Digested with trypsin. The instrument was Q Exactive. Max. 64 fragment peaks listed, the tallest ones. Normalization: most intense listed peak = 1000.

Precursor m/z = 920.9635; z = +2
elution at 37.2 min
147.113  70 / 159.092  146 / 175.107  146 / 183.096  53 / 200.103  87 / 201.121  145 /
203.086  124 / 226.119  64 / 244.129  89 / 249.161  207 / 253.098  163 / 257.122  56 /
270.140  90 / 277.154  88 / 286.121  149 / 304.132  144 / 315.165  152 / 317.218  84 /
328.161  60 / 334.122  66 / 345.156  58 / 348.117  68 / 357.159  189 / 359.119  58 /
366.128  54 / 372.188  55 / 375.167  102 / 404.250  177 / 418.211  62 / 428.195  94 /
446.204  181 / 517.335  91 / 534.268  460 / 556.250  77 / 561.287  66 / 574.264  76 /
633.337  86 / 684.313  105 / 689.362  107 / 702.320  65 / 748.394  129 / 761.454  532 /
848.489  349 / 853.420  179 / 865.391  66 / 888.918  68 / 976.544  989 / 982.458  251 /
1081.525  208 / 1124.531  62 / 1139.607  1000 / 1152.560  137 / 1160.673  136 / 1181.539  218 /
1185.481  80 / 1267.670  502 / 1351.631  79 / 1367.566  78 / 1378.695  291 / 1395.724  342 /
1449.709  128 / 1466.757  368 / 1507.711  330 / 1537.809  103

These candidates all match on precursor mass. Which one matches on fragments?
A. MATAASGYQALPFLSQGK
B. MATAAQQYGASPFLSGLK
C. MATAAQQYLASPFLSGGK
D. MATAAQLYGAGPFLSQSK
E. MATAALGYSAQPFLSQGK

MATAAQQYGASPFLSGLK, labeled B. The number of matched b and y ions is 8 for A, 19 for B, 14 for C, 10 for D and 8 for E.

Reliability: 99%
Peaks accounted for: y11 = 1139.607, y10 = 976.544, y7 = 761.454, y12 = 1267.670, y14 = 1466.757, y8 = 848.489, y13 = 1395.724, b15-NH3 = 1507.711, y13-NH3 = 1378.695, b4-H2O = 357.159, b5 = 446.204, y4 = 404.250, internal ATAA = 315.165, b3-H2O = 286.121, internal LS = 201.121, b3 = 304.132, b2 = 203.086, y13-H2O++ = 689.362, b7-H2O = 684.313, y15 = 1537.809, b4 = 375.167, b5-H2O = 428.195, y5 = 517.335, internal ATA = 244.129, internal AQ = 200.103, y3 = 317.218, b6-H2O = 556.250, b6 = 574.264, y1 = 147.113, b8 = 865.391, b7 = 702.320, internal ATA-H2O = 226.119, a5 = 418.211, internal AQQ = 328.161, internal QQ = 257.122, internal TAAQ = 372.188